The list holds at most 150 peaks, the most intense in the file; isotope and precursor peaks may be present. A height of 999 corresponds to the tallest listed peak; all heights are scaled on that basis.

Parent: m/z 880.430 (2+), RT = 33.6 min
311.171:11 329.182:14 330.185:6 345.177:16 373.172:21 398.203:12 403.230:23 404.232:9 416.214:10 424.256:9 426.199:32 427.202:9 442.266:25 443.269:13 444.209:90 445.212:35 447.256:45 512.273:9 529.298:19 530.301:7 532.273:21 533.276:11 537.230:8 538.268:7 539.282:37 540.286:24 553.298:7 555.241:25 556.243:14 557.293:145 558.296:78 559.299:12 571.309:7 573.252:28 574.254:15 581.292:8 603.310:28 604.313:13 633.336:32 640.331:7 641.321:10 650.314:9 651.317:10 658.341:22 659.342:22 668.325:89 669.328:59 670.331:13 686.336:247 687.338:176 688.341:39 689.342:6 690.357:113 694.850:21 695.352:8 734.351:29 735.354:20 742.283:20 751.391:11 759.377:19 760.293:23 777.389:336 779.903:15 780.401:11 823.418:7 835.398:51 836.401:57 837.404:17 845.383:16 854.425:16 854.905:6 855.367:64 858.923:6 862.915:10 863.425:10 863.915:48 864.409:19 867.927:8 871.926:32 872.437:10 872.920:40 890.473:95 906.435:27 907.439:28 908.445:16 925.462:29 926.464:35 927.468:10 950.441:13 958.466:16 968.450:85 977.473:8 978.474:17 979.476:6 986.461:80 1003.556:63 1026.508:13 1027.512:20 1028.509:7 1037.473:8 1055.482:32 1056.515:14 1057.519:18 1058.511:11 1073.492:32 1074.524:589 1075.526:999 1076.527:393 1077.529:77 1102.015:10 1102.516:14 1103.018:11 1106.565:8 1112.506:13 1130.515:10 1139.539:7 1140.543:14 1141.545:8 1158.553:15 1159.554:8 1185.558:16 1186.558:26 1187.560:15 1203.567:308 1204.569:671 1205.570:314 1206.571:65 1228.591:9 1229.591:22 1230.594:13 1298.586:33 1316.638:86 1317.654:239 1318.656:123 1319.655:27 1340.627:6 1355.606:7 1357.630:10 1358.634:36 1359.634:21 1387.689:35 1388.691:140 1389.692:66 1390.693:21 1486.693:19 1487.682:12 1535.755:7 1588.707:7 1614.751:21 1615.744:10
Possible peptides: {"DSGLAIEPAATMAEGAQK": "99%"}
Theoretical neutral mass: 1758.8458 Da; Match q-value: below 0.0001; Protein: Succinate--CoA ligase [ADP-forming] subunit beta (sucC, P66871); Precursor neutral mass: 1758.845 Da
Peaks accounted for: 329.182 -> y3-NH3, 330.185 -> y3-NH3 iso1, 345.177 -> a4, 373.172 -> b4, 403.230 -> y4, 404.232 -> y4 iso1, 416.214 -> a5, 426.199 -> b5-H2O, 427.202 -> b5-H2O iso1, 444.209 -> b5, 445.212 -> b5 iso1, 529.298 -> a6, 530.301 -> a6 iso1, 532.273 -> y5, 533.276 -> y5 iso1, 539.282 -> b6-H2O, 540.286 -> b6-H2O iso1, 557.293 -> b6, 558.296 -> b6 iso1, 559.299 -> b6 iso2, 603.310 -> y6, 604.313 -> y6 iso1, 650.314 -> y13-NH3(2+), 658.341 -> a7, 668.325 -> b7-H2O, 669.328 -> b7-H2O iso1, 670.331 -> b7-H2O iso2, 686.336 -> b7, 687.338 -> b7 iso1, 688.341 -> b7 iso2, 689.342 -> b7 iso3, 734.351 -> y7, 735.354 -> y7 iso1, 835.398 -> y8, 854.425 -> b9, 906.435 -> y9, 907.439 -> y9 iso1, 908.445 -> y9 iso2, 925.462 -> b10, 977.473 -> y10, 1026.508 -> b11, 1056.515 -> y11-H2O, 1074.524 -> y11, 1139.539 -> b12-H2O, 1185.558 -> y12-H2O, 1203.567 -> y12, 1228.591 -> b13, 1357.630 -> b14, 1387.689 -> y14

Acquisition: Origin (species): Staphylococcus aureus. Recorded for this sample: strain: USA300 JE2; material: cells; medium: tryptic soy agar with 100 mM MgCl2; time: 24 h growth; extract: streptavidin enrichment of probe-labelled proteins. The proteins had been digested by trypsin. Acquired on LTQ Orbitrap with CID.